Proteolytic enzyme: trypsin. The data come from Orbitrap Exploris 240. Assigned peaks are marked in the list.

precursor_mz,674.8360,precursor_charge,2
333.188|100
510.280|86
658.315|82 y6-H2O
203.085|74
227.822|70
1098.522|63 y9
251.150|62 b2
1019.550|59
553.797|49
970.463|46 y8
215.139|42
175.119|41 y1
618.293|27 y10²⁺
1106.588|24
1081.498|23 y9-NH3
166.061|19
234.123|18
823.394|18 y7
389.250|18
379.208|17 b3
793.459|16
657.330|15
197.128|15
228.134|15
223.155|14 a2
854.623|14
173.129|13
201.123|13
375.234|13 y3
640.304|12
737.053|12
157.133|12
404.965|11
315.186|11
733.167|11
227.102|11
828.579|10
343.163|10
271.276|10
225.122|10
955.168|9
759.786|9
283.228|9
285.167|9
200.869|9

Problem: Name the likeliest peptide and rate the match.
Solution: IHQFFGEDISR - 99%

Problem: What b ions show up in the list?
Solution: b2 and b3.